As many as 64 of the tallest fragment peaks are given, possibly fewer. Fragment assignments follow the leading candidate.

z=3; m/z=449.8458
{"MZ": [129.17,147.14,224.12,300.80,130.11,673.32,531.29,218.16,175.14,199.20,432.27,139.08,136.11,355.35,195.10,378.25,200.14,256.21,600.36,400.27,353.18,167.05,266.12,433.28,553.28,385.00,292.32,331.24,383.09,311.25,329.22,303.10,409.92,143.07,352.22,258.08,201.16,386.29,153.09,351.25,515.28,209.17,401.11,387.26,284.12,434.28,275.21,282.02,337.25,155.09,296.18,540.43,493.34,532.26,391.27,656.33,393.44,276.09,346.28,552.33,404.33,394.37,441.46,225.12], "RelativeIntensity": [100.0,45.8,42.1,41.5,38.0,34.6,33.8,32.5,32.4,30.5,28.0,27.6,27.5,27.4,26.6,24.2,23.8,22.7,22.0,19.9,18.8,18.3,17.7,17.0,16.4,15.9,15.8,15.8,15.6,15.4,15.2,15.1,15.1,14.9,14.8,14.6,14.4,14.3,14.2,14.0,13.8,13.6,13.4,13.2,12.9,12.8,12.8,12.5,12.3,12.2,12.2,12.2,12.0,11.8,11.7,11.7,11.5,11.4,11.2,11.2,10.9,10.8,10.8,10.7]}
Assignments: {"y1 +K": 147.14, "y2 +A": 218.16, "y5 +PSE": 531.29, "y1-H2O": 129.17, "y6-H3PO4++": 300.80, "b2-H3PO4": 167.05, "b3-H3PO4": 224.12, "b4-H3PO4": 353.18, "b11-H3PO4++ or b6-H3PO4": 552.33, "y5 isotope": 532.26}
Rank 1: S(ph)PGEAKS(ph)PSEAK - firm, 99%
Modified residues: phosphorylation on S1 and phosphorylation on S7; Theoretical neutral mass: 1346.5156 Da; Precursor mass error: -0.1 ppm; Explained intensity: 28%; Protein: Neurofilament heavy polypeptide (Nefh, P19246); Species: Mus musculus; Order taken from the database: S1-S7, P8-E10

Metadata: Sample organism: Mus musculus. Which instrument? Orbitrap Fusion Lumos. Low-resolution MS/MS; allow 0.5 m/z on fragment masses.